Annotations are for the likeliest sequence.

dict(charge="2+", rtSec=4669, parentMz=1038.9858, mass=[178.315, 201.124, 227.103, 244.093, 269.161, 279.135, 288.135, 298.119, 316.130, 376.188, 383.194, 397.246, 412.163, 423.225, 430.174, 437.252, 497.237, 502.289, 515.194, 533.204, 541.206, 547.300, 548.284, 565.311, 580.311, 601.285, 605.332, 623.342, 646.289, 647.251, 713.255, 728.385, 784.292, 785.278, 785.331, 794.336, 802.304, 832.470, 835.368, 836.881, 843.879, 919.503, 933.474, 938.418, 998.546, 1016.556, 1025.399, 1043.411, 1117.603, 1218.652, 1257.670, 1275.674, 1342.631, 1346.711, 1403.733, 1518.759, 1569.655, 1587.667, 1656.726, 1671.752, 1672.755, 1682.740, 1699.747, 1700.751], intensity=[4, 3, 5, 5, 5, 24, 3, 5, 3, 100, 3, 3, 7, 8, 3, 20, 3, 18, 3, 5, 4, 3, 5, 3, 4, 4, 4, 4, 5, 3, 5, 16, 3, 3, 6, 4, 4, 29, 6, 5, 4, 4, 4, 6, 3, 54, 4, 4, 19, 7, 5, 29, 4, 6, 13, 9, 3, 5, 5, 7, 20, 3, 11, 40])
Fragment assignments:
269.161,y2+ +HL
437.252,y4+ +PA
565.311,y5+ +Q
832.470,y8+ +PGL
919.503,y9+ +S
1016.556,y10+ +P
1117.603,y11+ +T
1218.652,y12+ +T
1275.674,y13+ +G
1346.711,y14+ +A
1403.733,y15+ +G
1518.759,y16+ +D
316.130,b2+ +EW
430.174,b3+ +N
802.304,b7+
548.284,y5-NH3+
998.546,y10-H2O+
1257.670,y13-H2O+
298.119,b2-H2O+
412.163,b3-H2O+
541.206,b4-H2O+
713.255,b6-H2O+
784.292,b7-H2O+
785.278,b7-NH3+
1043.411,b10-H2O+
288.135,a2+
244.093,int. NE
383.194,int. TPSP
580.311,int. PSPGLQ
ID: EWNEDGAGTTPSPGLQPAHL (prob. 0.99)
Modified residues: none
Elemental formula: C90H133N25O32
Bond coverage: 14 of 19
From protein: Pigment epithelium-derived factor (SERPINF1, P36955)
Protein positions: 363-382
Protein's organism: Homo sapiens

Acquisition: Sample origin: Homo sapiens. Protease used: chymotrypsin. MS/MS fragmentation: HCD.